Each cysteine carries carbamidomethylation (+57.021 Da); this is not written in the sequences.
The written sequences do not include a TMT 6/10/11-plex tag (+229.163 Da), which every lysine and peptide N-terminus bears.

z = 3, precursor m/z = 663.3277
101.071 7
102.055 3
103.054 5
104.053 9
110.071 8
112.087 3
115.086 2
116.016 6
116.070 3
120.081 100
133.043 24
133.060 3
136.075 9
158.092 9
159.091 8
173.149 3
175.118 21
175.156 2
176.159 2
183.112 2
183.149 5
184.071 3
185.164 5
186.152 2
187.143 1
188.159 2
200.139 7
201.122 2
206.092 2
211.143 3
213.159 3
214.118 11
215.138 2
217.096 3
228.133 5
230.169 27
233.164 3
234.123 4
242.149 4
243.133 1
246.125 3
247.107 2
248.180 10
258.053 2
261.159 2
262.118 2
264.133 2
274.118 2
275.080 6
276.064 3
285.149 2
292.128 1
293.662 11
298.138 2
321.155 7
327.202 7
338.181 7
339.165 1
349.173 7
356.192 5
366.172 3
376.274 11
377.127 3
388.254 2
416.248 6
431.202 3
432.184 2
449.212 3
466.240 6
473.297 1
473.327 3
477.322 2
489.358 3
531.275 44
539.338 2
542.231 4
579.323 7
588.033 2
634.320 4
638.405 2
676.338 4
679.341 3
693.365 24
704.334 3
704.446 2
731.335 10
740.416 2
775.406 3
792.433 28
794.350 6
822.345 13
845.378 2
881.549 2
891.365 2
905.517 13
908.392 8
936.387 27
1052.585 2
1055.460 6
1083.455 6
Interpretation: WDMCNFLVNLQYR (prob. 0.99)
Modified residues: only the fixed ones; Calculated monoisotopic mass: 1986.9647 Da; Error: -1.7 ppm; Explained intensity: 74%; Backbone bonds with an ion: 11 of 12; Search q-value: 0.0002; Organism: Mus musculus; Residues the ladder does not order: M3-C4
Interpreted peaks: 101.07 -> imm. Q; 104.05 -> imm. M; 112.09 -> imm. R-17; 120.08 -> imm. F; 133.04 -> imm. C(cam); 136.08 -> imm. Y; 158.09 -> y1-17; 159.09 -> imm. W; 175.12 -> y1; 185.16 -> internal LV-28; 200.14 -> internal NL-28; 213.16 -> internal LV; 214.12 -> internal VN; 228.13 -> internal NL; 230.17 -> tag ion; 233.16 -> internal FL-28; 234.12 -> internal NF-28; 242.15 -> internal LQ; 261.16 -> internal FL; 262.12 -> internal NF; 264.13 -> internal QY-28; 275.08 -> internal CN; 292.13 -> internal QY; 321.16 -> y2-17; 327.20 -> internal LVN; 338.18 -> y2; 356.19 -> internal NLQ; 388.25 -> a1; 416.25 -> b1; 449.21 -> y3-17; 466.24 -> y3; 531.28 -> b2; 579.32 -> y4; 634.32 -> a3; 676.34 -> y5-17; 693.37 -> y5; 775.41 -> y6-17; 792.43 -> y6; 794.35 -> a4; 822.35 -> b4; 905.52 -> y7; 908.39 -> a5; 936.39 -> b5; 1052.59 -> y8; 1055.46 -> a6; 1083.46 -> b6

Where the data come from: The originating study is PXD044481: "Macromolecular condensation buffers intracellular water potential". The origin of the sample is Mus musculus. The sample: material: primary lung fibroblasts; tmt channels: control, hypoosmotic, hyperosmotic, low temperature, high temperature (duplicates) mixed in one run. Digestion: trypsin. Run on Q Exactive, fragmented with HCD.